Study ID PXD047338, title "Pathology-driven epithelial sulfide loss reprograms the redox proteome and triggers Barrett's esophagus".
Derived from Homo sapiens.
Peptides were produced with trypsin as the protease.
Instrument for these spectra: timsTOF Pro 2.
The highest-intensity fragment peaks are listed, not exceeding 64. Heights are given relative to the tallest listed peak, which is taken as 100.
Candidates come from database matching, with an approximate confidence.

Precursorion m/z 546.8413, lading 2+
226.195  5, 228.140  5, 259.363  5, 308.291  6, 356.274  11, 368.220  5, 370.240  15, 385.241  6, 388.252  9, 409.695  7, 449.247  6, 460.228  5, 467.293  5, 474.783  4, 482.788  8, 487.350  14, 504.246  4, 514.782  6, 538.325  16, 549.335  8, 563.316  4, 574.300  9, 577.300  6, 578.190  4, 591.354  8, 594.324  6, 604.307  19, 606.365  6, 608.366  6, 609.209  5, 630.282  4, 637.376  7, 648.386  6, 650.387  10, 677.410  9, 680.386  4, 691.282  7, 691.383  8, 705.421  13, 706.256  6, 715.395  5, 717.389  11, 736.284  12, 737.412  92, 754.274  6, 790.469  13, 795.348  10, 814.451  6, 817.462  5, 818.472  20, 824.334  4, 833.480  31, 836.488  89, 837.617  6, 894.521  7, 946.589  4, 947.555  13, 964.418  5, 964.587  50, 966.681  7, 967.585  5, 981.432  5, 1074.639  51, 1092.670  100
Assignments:
388.252 y3
650.387 y5
737.412 y6
836.488 y7
964.587 y8
482.788 y8(2+)
606.365 b5
705.421 b6
833.480 b7
946.589 b8
370.240 y3-H2O
818.472 y7-H2O
947.555 y8-NH3
538.325 parent-NH3(2+)
1092.670 parent
Candidate sequences:
* KKVSYVQLK, probability 99%
Elemental formula: C51H89N13O13; Precursor mass error: -2.0 ppm; Share of listed intensity explained: 56%; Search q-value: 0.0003; Organism: Homo sapiens; Measured neutral mass: 1091.668 Da; Order not shown by the fragments: none